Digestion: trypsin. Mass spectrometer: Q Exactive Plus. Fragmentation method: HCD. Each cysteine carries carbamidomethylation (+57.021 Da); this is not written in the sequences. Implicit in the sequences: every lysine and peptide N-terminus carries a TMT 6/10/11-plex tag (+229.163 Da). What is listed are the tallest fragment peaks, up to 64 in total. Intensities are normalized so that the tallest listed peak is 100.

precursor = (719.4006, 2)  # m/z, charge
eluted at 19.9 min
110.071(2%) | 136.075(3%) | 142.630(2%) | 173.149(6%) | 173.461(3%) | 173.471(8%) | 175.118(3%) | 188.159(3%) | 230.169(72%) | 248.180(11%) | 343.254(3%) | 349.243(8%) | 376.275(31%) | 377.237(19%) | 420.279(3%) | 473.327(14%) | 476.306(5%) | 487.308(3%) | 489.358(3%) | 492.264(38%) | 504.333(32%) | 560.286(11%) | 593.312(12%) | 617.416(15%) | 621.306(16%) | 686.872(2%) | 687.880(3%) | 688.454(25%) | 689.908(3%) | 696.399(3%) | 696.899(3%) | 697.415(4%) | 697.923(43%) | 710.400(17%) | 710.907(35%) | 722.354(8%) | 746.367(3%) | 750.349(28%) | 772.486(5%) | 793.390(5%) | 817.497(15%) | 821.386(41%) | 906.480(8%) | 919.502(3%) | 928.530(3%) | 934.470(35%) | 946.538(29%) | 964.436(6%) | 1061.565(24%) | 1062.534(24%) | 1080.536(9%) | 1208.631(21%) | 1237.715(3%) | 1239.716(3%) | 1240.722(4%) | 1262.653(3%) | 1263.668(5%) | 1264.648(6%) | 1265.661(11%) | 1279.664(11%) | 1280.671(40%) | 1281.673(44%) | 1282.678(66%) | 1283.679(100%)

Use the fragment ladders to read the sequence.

In neutral form, the 2+ precursor at m/z 719.4006 has a mass of 1436.787 Da.

The y ions, taken from the C-terminus, build up from water plus a proton (19.018):
y1 376.275: +357.257 = K(+229.16)
y2 504.333: +128.058 = Q
y3 617.416: +113.083 = L/I
y4 688.454: +71.038 = A
y5 817.497: +129.043 = E
y6 946.538: +129.041 = E
y7 1061.565: +115.027 = D
What remains between the final y ion and the whole peptide (MH+)? 376.23 = F with the terminal +229.16

Beginning at a proton (1.007), read the b ions from the N-terminus:
b1 377.237: +376.230 = F with the terminal +229.16
b2 492.264: +115.027 = D
b3 621.306: +129.042 = E
b4 750.349: +129.043 = E
b5 821.386: +71.037 = A
b6 934.470: +113.084 = L/I
b7 1062.534: +128.064 = Q
Gap between the last b ion and the whole peptide (MH+, less water): 357.25 = K(+229.16)

The matched peptide reads FDEEAIQK and has a calculated mass of 1436.792 Da. The masses do not tell L from I, so that choice is not read from the ladders.

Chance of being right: 99%
Matched peaks:
  230.169 cleaved tag
  349.243 a_1
  376.275 y_1
  377.237 b_1
  487.308 y_2-NH3
  492.264 b_2
  504.333 y_2
  593.312 a_3
  617.416 y_3
  621.306 b_3
  688.454 y_4
  710.400 parent-H2O^2
  722.354 a_4
  750.349 b_4
  793.390 a_5
  817.497 y_5
  821.386 b_5
  906.480 a_6
  928.530 y_6-H2O
  934.470 b_6
  946.538 y_6
  1061.565 y_7
  1062.534 b_7